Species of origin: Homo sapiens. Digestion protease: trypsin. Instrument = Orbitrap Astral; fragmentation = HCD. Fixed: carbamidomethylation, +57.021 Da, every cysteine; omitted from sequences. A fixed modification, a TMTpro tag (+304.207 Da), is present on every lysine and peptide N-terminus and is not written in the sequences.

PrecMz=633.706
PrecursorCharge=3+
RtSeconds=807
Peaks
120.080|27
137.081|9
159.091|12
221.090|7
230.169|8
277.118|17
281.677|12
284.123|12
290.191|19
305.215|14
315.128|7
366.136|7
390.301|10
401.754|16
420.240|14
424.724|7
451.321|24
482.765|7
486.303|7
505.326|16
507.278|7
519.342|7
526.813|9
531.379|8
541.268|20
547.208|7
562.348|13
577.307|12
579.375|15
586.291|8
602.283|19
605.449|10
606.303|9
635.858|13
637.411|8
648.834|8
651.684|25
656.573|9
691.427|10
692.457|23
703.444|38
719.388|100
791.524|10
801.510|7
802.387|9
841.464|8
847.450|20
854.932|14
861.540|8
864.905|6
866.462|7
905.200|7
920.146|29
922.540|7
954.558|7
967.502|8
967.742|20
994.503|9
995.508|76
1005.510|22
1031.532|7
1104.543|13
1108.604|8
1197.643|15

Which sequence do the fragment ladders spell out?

With a charge of 3+, the precursor at m/z 633.706 amounts to 1898.096 Da as a neutral molecule.

Series: y; read from: C-terminus; start: water plus a proton (19.018):
y1 451.321: +432.303 = K(+304.21)
y2 579.375: +128.054 = Q
y3 692.457: +113.082 = L/I
y4 791.524: +99.067 = V
From: last y ion; to: whole peptide (MH+); difference: 1107.58 = residues left unassigned

Series: b; read from: N-terminus; start: a proton (1.007):
b1 420.240: +419.233 = D with the terminal +304.21
b? 606.303: +186.063 = possibly W, or A + D, or E + G (order not shown)
b? 719.388: +113.085 = L/I
b? 866.462: +147.074 = F
b? 995.508: +129.046 = E
b? 1108.604: +113.096 = L/I

What the steps support is D[gap 186.063]LFELVLQK; they leave the rest open. Mass does not tell L from I, so L stands for either.

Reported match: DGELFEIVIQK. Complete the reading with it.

GE weighs 186.064, for the gap of 186.063.
Calculated mass 1898.101 Da; observed 1898.096 Da.

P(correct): 0.99
Fragment matches: b4 (719.39), b6 (995.51), immonium F (120.08), y1 (451.32), y3 (692.46), y2++ (290.19), y2 (579.38), b1 (420.24), cleaved tag (305.22), y2-NH3 (562.35), y2-NH3++ (281.68), y4 (791.52), b3 (606.30), b7 (1108.60), a6 (967.50), b5 (866.46)